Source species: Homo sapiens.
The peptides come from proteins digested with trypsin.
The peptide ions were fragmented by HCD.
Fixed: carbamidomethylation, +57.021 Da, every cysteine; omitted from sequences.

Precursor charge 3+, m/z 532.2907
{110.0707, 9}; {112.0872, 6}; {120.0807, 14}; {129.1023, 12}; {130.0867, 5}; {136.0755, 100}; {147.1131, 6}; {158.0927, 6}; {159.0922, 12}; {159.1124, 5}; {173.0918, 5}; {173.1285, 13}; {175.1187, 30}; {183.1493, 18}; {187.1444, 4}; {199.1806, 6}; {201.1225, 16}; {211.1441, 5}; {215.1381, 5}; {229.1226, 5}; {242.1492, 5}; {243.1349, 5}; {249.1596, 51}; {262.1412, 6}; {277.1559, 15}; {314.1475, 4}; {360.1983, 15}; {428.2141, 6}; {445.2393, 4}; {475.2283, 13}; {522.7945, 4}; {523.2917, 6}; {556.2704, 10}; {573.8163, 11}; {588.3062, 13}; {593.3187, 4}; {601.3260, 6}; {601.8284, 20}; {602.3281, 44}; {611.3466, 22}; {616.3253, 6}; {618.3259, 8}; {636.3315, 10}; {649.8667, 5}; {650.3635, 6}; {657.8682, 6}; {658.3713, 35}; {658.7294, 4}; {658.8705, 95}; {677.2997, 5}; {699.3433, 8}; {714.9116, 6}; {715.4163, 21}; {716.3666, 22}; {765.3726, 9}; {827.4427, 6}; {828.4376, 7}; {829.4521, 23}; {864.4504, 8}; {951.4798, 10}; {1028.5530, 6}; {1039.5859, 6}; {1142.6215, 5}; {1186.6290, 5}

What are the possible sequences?
- IENAQPILQIDNAR: 99%

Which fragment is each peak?
175.12 is y1 | 360.20 is y3 | 475.23 is y4 | 588.31 is y5 | 716.37 is y6 | 829.45 is y7 | 1039.59 is y9 | 243.13 is b2 | 428.21 is b4 | 556.27 is b5 | 158.09 is y1-NH3 | 699.34 is y6-NH3 | 215.14 is a2 | 112.09 is immonium R-NH3

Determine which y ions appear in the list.
y1, y3, y4, y5, y6, y7 and y9.

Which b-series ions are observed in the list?
b2, b4 and b5.

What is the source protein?
Keratin, type I cytoskeletal 16 (KRT16, P08779), residues 183 to 196.